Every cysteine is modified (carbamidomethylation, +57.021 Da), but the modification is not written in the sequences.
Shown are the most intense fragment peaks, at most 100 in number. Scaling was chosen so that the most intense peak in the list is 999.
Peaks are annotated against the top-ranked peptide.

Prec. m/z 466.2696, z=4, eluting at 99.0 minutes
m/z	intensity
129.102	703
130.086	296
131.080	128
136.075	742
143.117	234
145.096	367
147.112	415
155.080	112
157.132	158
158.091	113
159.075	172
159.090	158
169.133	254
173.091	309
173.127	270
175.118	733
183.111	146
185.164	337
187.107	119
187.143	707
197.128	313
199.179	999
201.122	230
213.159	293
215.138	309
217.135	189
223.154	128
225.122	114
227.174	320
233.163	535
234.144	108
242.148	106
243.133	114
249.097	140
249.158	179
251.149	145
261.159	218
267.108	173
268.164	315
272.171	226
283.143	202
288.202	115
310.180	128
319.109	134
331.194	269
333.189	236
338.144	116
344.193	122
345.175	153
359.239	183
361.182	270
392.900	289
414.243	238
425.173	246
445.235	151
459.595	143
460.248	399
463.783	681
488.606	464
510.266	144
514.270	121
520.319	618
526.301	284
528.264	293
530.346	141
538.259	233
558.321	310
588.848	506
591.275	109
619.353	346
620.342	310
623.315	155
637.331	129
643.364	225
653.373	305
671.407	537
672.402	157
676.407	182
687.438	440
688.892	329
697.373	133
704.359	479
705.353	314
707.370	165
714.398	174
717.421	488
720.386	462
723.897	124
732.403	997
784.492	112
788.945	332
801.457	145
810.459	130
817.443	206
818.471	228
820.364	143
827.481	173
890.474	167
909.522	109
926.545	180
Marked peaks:
ion	m/z
a2	145.096
b2-H2O	155.080
y1-NH3	158.091
b2	173.091
y1	175.118
b3-H2O	268.164
y2	272.171
internal AEH	338.144
y11+++	392.900
y8++	414.243
internal SAEH	425.173
y13+++	459.595
y9++	463.783
y14+++	488.606
y10++	520.319
y15+++	526.301
y11++	588.848
y6	643.364
y12++	653.373
y13++	688.892
y7-NH3	697.373
y7	714.398
y14-NH3++	723.897
y14++	732.403
y15++	788.945
y8-NH3	810.459
y8	827.481
y9-NH3	909.522
y9	926.545
Peptide candidates:
1) ATLLSAEHIVIATGGRPR [very strong]
Monoisotopic mass: 1861.0534 Da | Intensity explained: 33% | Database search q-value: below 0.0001 | Species: Mus musculus | Residues the ladder does not order: A1-T2, T13-R16

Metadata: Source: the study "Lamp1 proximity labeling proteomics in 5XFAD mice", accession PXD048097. Material from Mus musculus was analysed. Conditions of this sample: treatment: proximity labeling with Lamp1 bait. Digest: trypsin. Fragmentation was carried out by HCD, with Q Exactive as the instrument.